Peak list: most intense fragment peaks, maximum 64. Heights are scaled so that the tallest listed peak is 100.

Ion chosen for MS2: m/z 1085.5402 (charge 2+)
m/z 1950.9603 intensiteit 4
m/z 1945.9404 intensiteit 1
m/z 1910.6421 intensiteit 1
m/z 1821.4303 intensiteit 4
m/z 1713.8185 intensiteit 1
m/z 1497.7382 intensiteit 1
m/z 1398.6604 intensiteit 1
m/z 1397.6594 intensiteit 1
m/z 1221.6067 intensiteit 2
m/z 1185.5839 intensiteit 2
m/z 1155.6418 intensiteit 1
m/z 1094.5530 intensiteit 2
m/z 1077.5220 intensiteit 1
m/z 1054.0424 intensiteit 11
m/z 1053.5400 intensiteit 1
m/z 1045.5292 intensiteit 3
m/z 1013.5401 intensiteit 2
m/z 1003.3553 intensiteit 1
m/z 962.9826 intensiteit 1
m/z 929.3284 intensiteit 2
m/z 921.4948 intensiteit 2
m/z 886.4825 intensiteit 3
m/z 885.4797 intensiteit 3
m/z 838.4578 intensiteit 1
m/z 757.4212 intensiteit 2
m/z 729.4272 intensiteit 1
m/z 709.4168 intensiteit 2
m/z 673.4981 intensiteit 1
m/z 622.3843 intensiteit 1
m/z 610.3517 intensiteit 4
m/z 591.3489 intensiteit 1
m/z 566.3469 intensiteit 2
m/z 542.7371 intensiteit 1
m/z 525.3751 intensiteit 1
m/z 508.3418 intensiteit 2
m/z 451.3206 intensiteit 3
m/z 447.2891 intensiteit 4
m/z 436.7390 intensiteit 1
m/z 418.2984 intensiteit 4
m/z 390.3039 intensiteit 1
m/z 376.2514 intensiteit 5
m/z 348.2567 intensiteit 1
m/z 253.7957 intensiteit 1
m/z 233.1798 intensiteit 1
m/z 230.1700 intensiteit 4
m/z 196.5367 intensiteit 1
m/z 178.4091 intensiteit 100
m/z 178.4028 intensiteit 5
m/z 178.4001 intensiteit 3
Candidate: [TMTpro]-AAYFQQGDM[Oxidation]ESNGK[TMTpro] (99%)
Mods: a TMTpro tag on the N-terminus, oxidation on M9 and a TMTpro tag on K14; Elemental formula: C81[13C]14H146N20[15N]4O31S; Mass error: +0.0 ppm; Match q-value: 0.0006
Labelled peaks:
- 376.2514: b1
- 447.2891: b2
- 610.3517: b3
- 451.3206: y1
- 886.4825: b5+i
- 885.4797: b5
- 1185.5839: b8
- 757.4212: b4
- 508.3418: y2
- 1013.5401: b6
- 921.4948: y6-CH4SO
- 709.4168: y4
- 1221.6067: y9-CH4SO
- 838.4578: y5
- 348.2567: a1
- 1053.5400: b7-NH3
- 729.4272: a4
- 1398.6604: b10-CH4SO+i
- 1397.6594: b10-CH4SO
- 622.3843: y3

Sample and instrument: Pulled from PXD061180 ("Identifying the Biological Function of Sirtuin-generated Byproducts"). Source species: Homo sapiens. The sample: strain: HCT116; material: cell lysate; extract: soluble fraction after 48-58 °C heat gradient; multiplexed treatments: water control, O-acetyl-ADP-ribose, ADP-ribose, nicotinamide, NAD, AMP (1 mM each). Protein digestion was performed with trypsin. For these measurements the instrument was Orbitrap Fusion Lumos and fragmentation was done by HCD.